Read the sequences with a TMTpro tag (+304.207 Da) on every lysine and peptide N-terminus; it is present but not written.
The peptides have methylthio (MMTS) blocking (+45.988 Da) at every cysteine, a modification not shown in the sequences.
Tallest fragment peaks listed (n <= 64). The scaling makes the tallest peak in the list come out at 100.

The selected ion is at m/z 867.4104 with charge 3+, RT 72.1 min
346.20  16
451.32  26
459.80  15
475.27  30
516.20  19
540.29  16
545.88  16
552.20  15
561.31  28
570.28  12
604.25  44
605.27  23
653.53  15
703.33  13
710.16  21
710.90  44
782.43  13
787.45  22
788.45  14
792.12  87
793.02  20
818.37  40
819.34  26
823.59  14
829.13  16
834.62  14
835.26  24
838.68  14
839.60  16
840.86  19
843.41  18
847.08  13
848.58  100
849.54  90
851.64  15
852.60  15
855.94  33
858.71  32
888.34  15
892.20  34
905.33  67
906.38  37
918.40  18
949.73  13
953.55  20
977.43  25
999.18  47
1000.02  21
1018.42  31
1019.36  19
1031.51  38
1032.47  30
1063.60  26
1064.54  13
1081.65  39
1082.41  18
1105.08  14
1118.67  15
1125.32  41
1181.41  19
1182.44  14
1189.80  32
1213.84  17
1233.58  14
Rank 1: ANAPEMLSDGEYISDVEEGNR
How sure: near certain, 99%
Close rivals: none
Chemical formula: C102[13C]7H171N27[15N]2O42S
Calculated monoisotopic mass: 2599.2033 Da
Precursor error: +2.3 ppm
Share of listed intensity explained: 53%
Bonds covered: 14 of 20
From protein: Isoform 2 of Ankyrin-3 (ANK3, Q12955-4)
Position in protein: 837-857
Stretches of unproven order: A1-A3, P4-E5, S8-D9, G10-E11, G19-N20
Peak labels: y3 +GNR at 346.20; y4 +E at 475.27; y5 +E at 604.25; y6 +V at 703.33; y7 +D at 818.37; y8 +S at 905.33; y9 +I at 1018.42; y10 +Y at 1181.41; b3 +ANA at 561.31; b5 +PE at 787.45; b6 +M at 918.40; b7 +L at 1031.51; b9 +SD at 1233.58; b12++ +GEY at 792.12; b13++ +I at 848.58; b14++ +S at 892.20; b15++ +D at 949.73; b16++ +V at 999.18; b17++ +E at 1063.60; b20++ +EGN at 1213.84; y8-NH3 at 888.34; b13-H2O++ at 839.60; y5 isotope at 605.27; b5 isotope at 788.45; y7 isotope at 819.34; y8 isotope at 906.38; y9 isotope at 1019.36; b7 isotope at 1032.47; y10 isotope at 1182.44

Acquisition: Sample origin: Homo sapiens. Sample details: strain: neuroblastoma cell line expressing inducible ALK-BirA*; material: cells; extract: streptavidin pull-down of biotinylated proteins. Digestion of the proteins employed trypsin. Precursors were fragmented using CID; instrument: Orbitrap Fusion Lumos. Low-resolution MS/MS; allow 0.5 m/z on fragment masses.